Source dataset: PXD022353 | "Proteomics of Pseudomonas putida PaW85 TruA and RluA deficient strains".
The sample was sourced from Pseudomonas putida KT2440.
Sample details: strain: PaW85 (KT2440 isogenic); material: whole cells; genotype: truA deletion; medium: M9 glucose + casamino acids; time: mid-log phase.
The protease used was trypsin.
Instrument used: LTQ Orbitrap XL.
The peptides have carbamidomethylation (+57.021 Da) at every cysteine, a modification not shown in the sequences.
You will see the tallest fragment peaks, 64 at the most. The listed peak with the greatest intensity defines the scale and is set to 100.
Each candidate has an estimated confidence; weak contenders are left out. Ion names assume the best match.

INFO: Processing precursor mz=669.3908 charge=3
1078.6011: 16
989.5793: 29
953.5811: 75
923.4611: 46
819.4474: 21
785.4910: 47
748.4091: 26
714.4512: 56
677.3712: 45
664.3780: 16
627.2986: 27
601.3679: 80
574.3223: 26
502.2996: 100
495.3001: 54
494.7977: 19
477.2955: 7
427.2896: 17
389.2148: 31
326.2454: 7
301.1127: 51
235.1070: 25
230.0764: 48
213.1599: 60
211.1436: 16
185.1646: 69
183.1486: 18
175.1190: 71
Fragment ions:
y1 175.12
y3 389.21
y4 502.30
y5 601.37
y6 714.45
y7 785.49
y9 953.58
y9^2 477.30
b2 213.16
b3 326.25
b4 427.29
a2 185.16
internal PL-CO 183.15
internal PL 211.14
internal PLAETD 627.30
Peptide candidates:
1. VILTPLAETDPAALVLVDR | 99%
Calculated monoisotopic mass: 2005.1459 Da
Share of listed intensity explained: 62%
Organism: Pseudomonas putida
Order not fixed by the main ion series: V1-I2, P5-D10, P11-A12, V17-D18